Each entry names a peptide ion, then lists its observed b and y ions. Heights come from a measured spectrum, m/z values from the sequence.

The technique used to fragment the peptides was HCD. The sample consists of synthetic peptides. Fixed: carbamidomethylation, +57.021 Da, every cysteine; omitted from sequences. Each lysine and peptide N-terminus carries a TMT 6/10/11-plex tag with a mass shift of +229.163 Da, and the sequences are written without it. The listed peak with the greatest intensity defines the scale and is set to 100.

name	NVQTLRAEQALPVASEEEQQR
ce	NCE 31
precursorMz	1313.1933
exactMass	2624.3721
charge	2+
m/z (Th)	norm. int.	Annotation
175.119	74	y1
344.213	13	b1
431.236	96	y3
443.282	12	b2
560.279	96	y4
571.340	17	b3
689.321	66	y5
905.396	22	y7
941.573	28	b6
976.433	23	y8
977.503	9	y17(2+)
1012.610	18	b7
1028.027	11	y18(2+)
1092.056	12	y19(2+)
1141.653	100	b8
1172.554	72	y10
1226.137	47	b20(2+)
1285.638	24	y11
1340.748	19	b10
1356.675	15	y12
1453.832	42	b11
1484.734	40	y13
1649.954	13	b13
1684.814	19	y15
1720.991	14	b14

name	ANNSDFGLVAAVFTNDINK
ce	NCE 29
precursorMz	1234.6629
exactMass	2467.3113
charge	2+
m/z (Th)	norm. int.	Annotation
301.207	11	b1
376.276	36	y1
415.250	10	b2
490.319	35	y2
529.293	15	b3
603.403	75	y3
616.325	15	b4
718.430	15	y4
731.352	100	b5
832.473	23	y5
878.421	22	b6
933.520	30	y6
935.442	20	b7
1048.526	57	b8
1080.589	78	y7
1147.594	77	b9
1179.657	40	y8
1218.632	48	b10
1250.694	49	y9
1289.669	47	b11
1321.731	65	y10
1388.737	51	b12
1420.800	34	y11
1533.884	8	y12
1535.806	17	b13
1590.905	26	y13
1636.853	7	b14
1737.974	38	y14
1865.923	28	b16
1979.007	8	b17

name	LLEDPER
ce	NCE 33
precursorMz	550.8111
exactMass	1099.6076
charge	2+
m/z (Th)	norm. int.	Annotation
175.119	20	y1
343.254	7	b1
401.214	100	y3
456.338	5	b2
516.241	3	y4
585.381	8	b3
700.408	94	b4
758.368	3	y6
926.503	6	b6

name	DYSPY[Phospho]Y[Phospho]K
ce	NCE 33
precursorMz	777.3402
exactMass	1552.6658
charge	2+
m/z (Th)	norm. int.	Annotation
345.197	89	b1
376.276	23	y1
480.198	9	y4(2+)
508.260	78	b2
523.714	1	y5(2+)
595.292	100	b3
619.305	7	y2
692.345	1	b4
862.335	2	y3
935.375	3	b5
959.388	63	y4
1046.420	32	y5
1178.405	4	b6
1209.483	21	y6

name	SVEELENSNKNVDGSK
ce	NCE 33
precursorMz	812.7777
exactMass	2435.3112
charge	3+
m/z (Th)	norm. int.	Annotation
317.202	28	b1
376.276	22	y1
416.271	17	b2
463.308	11	y2
520.329	100	y3
545.313	22	b3
603.366	17	y7(2+)
635.356	28	y4
660.388	11	y8(2+)
674.356	33	b4
703.904	11	y9(2+)
734.425	11	y5
760.925	28	y10(2+)
787.440	17	b5
794.933	17	b10(2+)
825.447	11	y11(2+)
848.468	17	y6
851.954	28	b11(2+)
881.989	22	y12(2+)
901.488	11	b12(2+)
916.482	28	b6
946.510	11	y13(2+)
959.002	100	b13(2+)
1011.031	17	y14(2+)
1030.525	6	b7
1060.565	11	y15(2+)